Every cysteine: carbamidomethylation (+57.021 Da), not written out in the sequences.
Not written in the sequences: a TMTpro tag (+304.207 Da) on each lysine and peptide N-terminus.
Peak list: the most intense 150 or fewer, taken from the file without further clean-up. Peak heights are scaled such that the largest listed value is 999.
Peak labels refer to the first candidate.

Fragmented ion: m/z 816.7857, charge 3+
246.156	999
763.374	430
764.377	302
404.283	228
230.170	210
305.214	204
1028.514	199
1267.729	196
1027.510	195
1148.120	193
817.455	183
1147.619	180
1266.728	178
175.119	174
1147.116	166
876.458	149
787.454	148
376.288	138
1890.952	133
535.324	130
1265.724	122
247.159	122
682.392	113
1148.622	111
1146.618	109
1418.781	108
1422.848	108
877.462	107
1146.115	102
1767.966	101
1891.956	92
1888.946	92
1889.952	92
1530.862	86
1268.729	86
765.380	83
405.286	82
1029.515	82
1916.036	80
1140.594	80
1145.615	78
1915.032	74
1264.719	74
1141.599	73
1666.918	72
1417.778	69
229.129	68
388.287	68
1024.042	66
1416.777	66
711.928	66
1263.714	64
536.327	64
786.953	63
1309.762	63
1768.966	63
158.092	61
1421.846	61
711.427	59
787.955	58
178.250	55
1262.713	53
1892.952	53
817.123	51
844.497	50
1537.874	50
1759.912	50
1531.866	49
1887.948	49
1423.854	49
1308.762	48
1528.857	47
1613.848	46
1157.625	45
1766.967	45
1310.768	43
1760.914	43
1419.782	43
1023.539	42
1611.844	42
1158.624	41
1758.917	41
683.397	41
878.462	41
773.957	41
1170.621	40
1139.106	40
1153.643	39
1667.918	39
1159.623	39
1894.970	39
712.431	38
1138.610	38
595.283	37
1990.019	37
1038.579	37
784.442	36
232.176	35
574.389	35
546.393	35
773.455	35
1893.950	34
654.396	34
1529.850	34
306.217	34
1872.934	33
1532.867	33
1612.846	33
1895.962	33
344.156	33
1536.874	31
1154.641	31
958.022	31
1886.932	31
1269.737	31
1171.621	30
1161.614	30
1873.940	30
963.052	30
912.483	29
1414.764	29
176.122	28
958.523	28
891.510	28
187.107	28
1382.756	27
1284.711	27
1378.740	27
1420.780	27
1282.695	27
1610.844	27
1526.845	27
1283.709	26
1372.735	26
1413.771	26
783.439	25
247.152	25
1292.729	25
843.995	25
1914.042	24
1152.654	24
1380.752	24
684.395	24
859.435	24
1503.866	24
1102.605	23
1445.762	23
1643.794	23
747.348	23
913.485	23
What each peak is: y1 +R at 175.119, y2 +A at 246.156, y5 +SFD at 595.283, y7 +PA at 763.374, y8 +L at 876.458, y9 +K at 1308.762, y10 +L at 1421.846, y10²⁺ at 711.427, y11 +D at 1536.874, y13 +TE at 1766.967, y14 +F at 1914.042, b1 +V at 404.283, b2 +M at 535.324, b3 +F at 682.392, b4 +T at 783.439, b5 +E at 912.483, b6 +D at 1027.510, b7 +L at 1140.594, b8²⁺ +K at 786.953, y1-NH3 at 158.092, y2-NH3 at 229.129, y3-NH3 at 344.156, y8-NH3 at 859.435, a1 at 376.288, a3 at 654.396, internal LK at 546.393, cleaved tag at 305.214, y1 13C at 176.122, y2 13C at 247.159, cleaved tag 13C at 306.217, b1 13C at 405.286, b2 13C at 536.327, b3 13C at 683.397, b3 13C2 at 684.395, y10²⁺ 13C at 711.928, y10²⁺ 13C2 at 712.431, y7 13C at 764.377, y7 13C2 at 765.380, y8 13C at 877.462, y8 13C2 at 878.462, b5 13C at 913.485, b6 13C at 1028.514, b6 13C2 at 1029.515, b7 13C at 1141.599, y9 13C at 1309.762, y9 13C2 at 1310.768, y11 13C at 1537.874
Top hit: VMFTEDLKLPASFDAR
How sure: 0.99
Next best: n/a
PTMs: only the fixed ones; Elemental formula: C99[13C]14H180N22[15N]4O31S; Calculated mass: 2447.3380 Da; Precursor error: -1.1 ppm; Explained intensity: 46%; Bonds covered: 12 of 15; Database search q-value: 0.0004; Protein: Cathepsin B (CTSB, P07858); Observed mass: 2447.335 Da

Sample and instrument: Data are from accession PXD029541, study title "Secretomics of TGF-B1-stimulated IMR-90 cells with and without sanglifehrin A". The sample is from Homo sapiens. The study asks whether the natural product sanglifehrin A, which targets the collagen chaperone cyclophilin B, reduces collagen secretion by activated myofibroblasts. The secreted proteins of TGF-beta1-stimulated IMR-90 lung fibroblasts, with and without sanglifehrin A, were profiled by TMT-labelled quantitative proteomics. Each run holds a fraction of one multiplexed pool. Conditions of this sample: strain: IMR-90; material: lung fibroblast culture supernatant (secretome); method: TMT multiplexed, Orbitrap Fusion Lumos; extract: tryptic peptides. The proteins had been digested by trypsin.